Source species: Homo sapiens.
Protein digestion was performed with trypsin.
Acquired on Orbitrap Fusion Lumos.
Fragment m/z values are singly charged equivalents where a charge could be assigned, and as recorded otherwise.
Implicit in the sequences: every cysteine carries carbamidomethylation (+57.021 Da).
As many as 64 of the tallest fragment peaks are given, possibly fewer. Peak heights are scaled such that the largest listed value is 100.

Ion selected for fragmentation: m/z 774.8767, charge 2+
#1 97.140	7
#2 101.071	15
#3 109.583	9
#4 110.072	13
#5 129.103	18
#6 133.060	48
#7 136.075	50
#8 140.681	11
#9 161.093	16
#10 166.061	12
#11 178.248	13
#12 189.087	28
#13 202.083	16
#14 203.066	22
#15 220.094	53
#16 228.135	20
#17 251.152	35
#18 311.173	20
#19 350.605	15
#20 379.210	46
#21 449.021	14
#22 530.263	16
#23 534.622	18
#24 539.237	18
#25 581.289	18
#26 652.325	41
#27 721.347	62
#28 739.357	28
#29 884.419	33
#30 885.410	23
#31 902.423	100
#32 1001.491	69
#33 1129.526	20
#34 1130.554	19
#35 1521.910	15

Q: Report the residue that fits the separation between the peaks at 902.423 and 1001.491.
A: For a gap of 99.068, the match is valine (V), with residue mass 99.068.

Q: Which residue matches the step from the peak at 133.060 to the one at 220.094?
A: gap=87.034; residue=serine (S); residue mass=87.032

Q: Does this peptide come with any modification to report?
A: Modifications to report: none.

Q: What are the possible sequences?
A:
#1 IHQMAASYVQVTSN: secure, 99%

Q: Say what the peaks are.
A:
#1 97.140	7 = n/a
#2 101.071	15 = imm. Q
#3 109.583	9 = n/a
#4 110.072	13 = imm. H
#5 129.103	18 = n/a
#6 133.060	48 = y1
#7 136.075	50 = imm. Y
#8 140.681	11 = n/a
#9 161.093	16 = internal TS-CO
#10 166.061	12 = n/a
#11 178.248	13 = n/a
#12 189.087	28 = internal TS
#13 202.083	16 = y2-H2O
#14 203.066	22 = y2-NH3
#15 220.094	53 = y2
#16 228.135	20 = internal VQ
#17 251.152	35 = b2
#18 311.173	20 = n/a
#19 350.605	15 = n/a
#20 379.210	46 = b3
#21 449.021	14 = n/a
#22 530.263	16 = y5-H2O
#23 534.622	18 = n/a
#24 539.237	18 = n/a
#25 581.289	18 = b5
#26 652.325	41 = b6
#27 721.347	62 = b7-H2O
#28 739.357	28 = b7
#29 884.419	33 = b8-H2O
#30 885.410	23 = n/a
#31 902.423	100 = b8
#32 1001.491	69 = b9
#33 1129.526	20 = n/a
#34 1130.554	19 = n/a
#35 1521.910	15 = n/a

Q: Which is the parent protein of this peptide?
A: AF4/FMR2 family member 4 (AFF4, Q9UHB7), residues 1089 to 1102.

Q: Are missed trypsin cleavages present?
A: No missed cleavages.